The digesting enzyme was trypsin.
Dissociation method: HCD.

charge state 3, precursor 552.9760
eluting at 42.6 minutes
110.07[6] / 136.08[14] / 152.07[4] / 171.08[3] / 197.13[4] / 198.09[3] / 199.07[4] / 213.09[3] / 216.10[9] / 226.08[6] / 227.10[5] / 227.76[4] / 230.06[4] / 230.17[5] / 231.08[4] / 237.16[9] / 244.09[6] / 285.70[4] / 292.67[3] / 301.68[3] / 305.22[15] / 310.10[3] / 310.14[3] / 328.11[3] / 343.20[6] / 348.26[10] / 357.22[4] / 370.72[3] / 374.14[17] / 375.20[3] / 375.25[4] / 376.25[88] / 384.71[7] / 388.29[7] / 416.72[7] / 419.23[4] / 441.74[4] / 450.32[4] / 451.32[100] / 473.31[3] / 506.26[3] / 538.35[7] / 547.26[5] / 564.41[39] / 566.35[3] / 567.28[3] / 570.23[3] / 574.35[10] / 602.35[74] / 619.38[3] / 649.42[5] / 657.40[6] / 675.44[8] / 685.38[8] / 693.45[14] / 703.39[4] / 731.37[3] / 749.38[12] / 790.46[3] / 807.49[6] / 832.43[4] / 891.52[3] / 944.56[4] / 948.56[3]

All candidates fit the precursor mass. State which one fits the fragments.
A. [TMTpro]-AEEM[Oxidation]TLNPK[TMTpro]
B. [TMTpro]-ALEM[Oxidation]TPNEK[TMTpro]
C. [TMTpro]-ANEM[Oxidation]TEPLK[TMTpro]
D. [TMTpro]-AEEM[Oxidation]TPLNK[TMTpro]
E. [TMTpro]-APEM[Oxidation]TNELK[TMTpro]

Answer E: [TMTpro]-APEM[Oxidation]TNELK[TMTpro]. The b and y ion matches total 2 for A, 2 for B, 3 for C, 2 for D and 8 for E.

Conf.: 0.99
What each peak is:
- y1, 451.32
- b1, 376.25
- b3, 602.35
- y2, 564.41
- PEM[Oxidation] internal, 374.14
- intact tag, 305.22
- y3, 693.45
- b4, 749.38
- a1, 348.26
- a3, 574.35
- TN internal, 216.10
- y3-H2O, 675.44
- b4-CH4SO, 685.38
- y4, 807.49
- NE-H2O internal, 226.08
- NE internal, 244.09
- PE internal, 227.10
- b5-H2O, 832.43
- y4-NH3, 790.46
- b2, 473.31
- TN-H2O internal, 198.09
- b4-H2O, 731.37
- y5-NH3, 891.52